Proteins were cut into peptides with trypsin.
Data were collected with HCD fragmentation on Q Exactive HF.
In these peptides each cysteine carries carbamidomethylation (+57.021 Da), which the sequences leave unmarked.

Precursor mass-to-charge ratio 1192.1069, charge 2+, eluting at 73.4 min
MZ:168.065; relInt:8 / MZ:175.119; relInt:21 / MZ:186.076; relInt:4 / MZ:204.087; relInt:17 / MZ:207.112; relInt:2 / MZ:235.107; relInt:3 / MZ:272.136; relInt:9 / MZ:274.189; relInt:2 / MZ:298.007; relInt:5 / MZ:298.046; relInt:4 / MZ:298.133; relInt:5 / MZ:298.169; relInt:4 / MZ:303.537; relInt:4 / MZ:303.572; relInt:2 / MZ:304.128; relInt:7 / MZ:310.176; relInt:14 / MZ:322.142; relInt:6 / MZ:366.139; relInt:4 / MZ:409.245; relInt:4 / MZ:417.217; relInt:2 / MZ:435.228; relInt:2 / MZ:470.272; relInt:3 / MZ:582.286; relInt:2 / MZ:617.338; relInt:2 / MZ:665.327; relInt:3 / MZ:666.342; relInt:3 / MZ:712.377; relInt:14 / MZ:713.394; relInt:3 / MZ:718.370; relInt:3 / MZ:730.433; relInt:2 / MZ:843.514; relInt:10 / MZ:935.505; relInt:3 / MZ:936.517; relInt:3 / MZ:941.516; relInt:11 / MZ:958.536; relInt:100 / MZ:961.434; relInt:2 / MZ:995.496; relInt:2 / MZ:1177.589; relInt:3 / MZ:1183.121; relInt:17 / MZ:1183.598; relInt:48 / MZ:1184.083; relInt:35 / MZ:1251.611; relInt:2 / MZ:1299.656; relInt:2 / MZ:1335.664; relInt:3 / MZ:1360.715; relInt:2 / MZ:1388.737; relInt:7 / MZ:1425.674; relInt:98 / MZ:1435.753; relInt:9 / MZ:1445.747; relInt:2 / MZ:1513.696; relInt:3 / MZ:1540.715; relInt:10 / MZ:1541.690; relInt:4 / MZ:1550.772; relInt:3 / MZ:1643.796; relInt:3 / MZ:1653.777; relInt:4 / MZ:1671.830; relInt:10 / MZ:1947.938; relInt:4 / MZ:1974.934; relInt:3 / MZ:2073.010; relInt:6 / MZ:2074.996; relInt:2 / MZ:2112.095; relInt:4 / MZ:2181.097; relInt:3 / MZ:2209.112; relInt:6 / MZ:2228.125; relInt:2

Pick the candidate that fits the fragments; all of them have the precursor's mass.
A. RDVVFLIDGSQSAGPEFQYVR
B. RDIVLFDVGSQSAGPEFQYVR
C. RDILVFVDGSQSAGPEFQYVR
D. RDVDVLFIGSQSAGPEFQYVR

The answer is RDVVFLIDGSQSAGPEFQYVR, option A.

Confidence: 99%
Peak identities:
175.119: y1
272.136: b2
274.189: y2
470.272: b4
617.338: b5
712.377: y5
713.394: b6-NH3
730.433: b6
843.514: b7
941.516: b8-NH3
958.536: b8
995.496: y8
1183.121: prec-H2O²⁺
1183.598: prec-NH3²⁺
1299.656: b12-H2O
1360.715: a13
1388.737: b13
1425.674: y13
1445.747: b14
1540.715: y14
1653.777: y15
1671.830: b16
2112.095: y19
2181.097: a20
2209.112: b20